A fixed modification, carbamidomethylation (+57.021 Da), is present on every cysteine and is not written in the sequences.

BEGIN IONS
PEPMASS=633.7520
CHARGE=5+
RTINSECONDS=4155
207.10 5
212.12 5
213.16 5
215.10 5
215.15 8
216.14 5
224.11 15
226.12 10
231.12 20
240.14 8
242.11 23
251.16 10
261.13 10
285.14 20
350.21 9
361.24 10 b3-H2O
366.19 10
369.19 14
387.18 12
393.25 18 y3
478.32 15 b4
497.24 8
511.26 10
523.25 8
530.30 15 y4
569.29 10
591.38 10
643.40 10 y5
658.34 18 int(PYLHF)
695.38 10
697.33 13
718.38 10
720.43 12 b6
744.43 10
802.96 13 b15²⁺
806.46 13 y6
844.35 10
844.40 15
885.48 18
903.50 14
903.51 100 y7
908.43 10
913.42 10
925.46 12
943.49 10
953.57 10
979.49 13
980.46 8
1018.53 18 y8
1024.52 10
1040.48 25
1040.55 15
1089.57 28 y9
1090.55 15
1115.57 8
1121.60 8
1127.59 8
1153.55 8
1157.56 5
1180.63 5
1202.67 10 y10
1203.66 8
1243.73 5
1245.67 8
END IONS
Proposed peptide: KHIVLEAGKEILTGDVGTTIADPYLHFVK (0.90)
Mods: none; Calculated mass: 3163.7281 Da; Error: -1.4 ppm; Share of listed intensity explained: 34%; Order taken from the database: K1-V4, L5-E6, A7-D15, V16-T19, F27-K29

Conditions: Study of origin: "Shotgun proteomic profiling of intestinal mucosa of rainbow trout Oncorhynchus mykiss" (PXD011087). The biological material was derived from Oncorhynchus mykiss. Conditions of this sample: material: posterior intestinal mucosa; treatment: Yersinia ruckeri biotype 1 (CSF007-82) bath exposure; time: 3 days post exposure; extract: FASP tryptic digest. Protease for the digest: trypsin. Data acquired on TripleTOF 5600.